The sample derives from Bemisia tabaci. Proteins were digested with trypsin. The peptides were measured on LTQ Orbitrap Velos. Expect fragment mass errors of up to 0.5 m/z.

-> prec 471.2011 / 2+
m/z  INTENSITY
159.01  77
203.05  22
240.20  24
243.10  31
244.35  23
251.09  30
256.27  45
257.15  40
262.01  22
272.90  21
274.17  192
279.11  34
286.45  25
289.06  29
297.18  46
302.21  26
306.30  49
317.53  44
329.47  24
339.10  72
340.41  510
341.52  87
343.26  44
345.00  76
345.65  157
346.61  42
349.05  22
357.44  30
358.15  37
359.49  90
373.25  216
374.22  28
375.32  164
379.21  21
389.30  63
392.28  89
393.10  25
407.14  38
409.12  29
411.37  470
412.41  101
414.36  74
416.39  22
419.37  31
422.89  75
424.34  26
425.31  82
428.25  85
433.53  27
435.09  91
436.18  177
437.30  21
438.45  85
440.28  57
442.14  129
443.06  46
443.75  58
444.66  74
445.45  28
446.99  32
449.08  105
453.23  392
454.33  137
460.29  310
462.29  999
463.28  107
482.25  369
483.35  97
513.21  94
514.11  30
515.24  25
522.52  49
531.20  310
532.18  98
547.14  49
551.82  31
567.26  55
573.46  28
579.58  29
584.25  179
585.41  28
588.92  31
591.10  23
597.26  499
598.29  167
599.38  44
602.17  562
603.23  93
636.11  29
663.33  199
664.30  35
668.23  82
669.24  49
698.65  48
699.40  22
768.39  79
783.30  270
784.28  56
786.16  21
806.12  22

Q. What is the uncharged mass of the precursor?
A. The neutral mass is 940.388 Da, from (m/z − 1.00728) × 2.

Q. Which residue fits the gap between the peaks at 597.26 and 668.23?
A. Gap 70.97: alanine (A), residue mass 71.04.

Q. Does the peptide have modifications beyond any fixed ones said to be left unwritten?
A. None to report.

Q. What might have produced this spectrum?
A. ASDADAAPSH
Match confidence: 99%

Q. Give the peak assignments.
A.
462.29: p-H2O^2
602.17: b7
597.26: y6
411.37: y4
482.25: y5
531.20: b6
460.29: b5
783.30: y8
274.17: b3
584.25: b7-H2O
598.29: y6 M+1
442.14: b5-H2O
412.41: y4 M+1
532.18: b6 M+1
483.35: y5 M+1
513.21: b6-H2O
603.23: b7 M+1
392.28: y8^2
668.23: y7
768.39: b9-H2O
159.01: b2
784.28: y8 M+1
443.06: b5-H2O M+1
243.10: y2
514.11: b6-H2O M+1
585.41: b7-H2O M+1